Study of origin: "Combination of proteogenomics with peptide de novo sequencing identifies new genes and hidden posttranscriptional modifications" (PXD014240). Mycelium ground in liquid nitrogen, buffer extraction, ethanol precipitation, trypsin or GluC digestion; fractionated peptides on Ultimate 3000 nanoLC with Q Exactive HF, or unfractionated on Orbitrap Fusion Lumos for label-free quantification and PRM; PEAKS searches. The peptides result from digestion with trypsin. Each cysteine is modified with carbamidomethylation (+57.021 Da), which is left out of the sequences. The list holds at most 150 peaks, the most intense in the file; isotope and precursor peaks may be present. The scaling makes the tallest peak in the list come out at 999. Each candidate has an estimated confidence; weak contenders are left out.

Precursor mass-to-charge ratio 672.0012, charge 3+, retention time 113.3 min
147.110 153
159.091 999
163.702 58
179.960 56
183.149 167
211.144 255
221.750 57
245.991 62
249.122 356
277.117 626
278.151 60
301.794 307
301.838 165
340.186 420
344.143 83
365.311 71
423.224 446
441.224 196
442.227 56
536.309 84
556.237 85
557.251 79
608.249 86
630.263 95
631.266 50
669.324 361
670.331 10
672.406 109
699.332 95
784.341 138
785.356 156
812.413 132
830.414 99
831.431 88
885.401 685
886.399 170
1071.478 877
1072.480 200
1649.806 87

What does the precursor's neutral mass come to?
It is 2012.982 Da, since (m/z − 1.00728) × 3 gives that value.

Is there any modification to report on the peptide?
No, nothing to report.

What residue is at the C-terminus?
K = lysine.

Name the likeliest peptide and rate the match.
FEIPLETIWTDIDYMK, 0.99

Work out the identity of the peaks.
y1 at 147.110; imm(W) at 159.091; int IP-CO at 183.149; int IP at 211.144; a2 at 249.122; b2 at 277.117; y2 at 278.151; int EIP at 340.186; int DID at 344.143; y3 at 441.224; y3 M+1 at 442.227; y4 at 556.237; y5 at 669.324; y5 M+1 at 670.331; y6 at 784.341; b7-H2O at 812.413; b7 at 830.414; y7 at 885.401; y7 M+1 at 886.399; y8 at 1071.478; y8 M+1 at 1072.480

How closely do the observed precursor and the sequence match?
Referenced to the computed m/z of 672.0008, the error is +0.6 ppm.

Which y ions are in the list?
y1, y2, y3, y4, y5, y6, y7 and y8.

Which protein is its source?
alpha-glucosidase (SMACR_05780, A0A8S8ZEP9), residues 562 to 577.